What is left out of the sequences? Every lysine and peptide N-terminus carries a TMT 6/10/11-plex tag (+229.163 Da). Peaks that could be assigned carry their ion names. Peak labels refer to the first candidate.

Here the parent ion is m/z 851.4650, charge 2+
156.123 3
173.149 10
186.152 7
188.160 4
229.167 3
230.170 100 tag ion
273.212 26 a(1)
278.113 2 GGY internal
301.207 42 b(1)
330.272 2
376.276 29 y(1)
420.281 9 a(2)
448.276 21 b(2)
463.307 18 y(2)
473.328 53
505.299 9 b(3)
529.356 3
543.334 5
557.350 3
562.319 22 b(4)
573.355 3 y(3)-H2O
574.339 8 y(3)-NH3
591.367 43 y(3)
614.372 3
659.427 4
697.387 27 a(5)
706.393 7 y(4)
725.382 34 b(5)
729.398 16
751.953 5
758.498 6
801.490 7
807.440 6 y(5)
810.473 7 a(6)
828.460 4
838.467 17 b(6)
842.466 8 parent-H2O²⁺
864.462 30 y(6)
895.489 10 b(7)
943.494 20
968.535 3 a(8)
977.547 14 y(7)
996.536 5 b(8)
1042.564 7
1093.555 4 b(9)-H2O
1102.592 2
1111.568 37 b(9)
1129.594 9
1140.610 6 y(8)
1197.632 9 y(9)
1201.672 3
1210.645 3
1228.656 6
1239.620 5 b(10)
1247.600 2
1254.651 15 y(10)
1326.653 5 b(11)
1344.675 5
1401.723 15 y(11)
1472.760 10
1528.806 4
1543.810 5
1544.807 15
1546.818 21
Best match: AFGGYLGTDQSK - very strong, 99%
Modifications: only the fixed ones; Elemental formula: C71[13C]8H122N16[15N]2O23; Mass error: +0.9 ppm; Bond coverage: 11 of 11; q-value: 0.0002; Organism: Canis lupus; Measured neutral mass: 1700.915 Da

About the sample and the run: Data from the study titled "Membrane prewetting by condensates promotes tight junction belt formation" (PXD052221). The sample was obtained from Canis lupus familiaris. Sample details: strain: MDCK-II. Proteins were proteolysed with trypsin. Spectra were acquired on Orbitrap Fusion Lumos.